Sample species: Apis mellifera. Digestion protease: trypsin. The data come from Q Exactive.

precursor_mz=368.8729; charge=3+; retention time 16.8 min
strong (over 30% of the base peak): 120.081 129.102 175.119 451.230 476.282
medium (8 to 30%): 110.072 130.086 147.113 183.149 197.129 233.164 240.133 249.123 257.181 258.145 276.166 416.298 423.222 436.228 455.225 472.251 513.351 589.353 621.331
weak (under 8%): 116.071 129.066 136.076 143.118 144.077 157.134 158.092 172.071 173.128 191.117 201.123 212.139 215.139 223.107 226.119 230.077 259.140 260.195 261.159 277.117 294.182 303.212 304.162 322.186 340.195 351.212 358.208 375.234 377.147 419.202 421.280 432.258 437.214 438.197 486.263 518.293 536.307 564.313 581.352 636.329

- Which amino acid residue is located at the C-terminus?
  Lysine, K.

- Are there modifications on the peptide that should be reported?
  No.

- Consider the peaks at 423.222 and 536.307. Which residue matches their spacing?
  Here the gap is 113.085, a match for leucine or isoleucine (L/I) with its residue mass of 113.084.

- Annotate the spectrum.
  m/z 147.11: y1 +K
m/z 423.22: y3 +FE
m/z 536.31: y4 +L
m/z 358.21: b3 +KQT
m/z 472.25: b4 +N
m/z 129.10: y1-H2O
m/z 130.09: y1-NH3
m/z 258.15: y2-H2O
m/z 518.29: y4-H2O
m/z 240.13: b2-NH3
m/z 120.08: b2-H2O^2
m/z 340.20: b3-H2O
m/z 455.23: b4-NH3

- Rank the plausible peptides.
  KQTNPLFEK
Confidence: 99%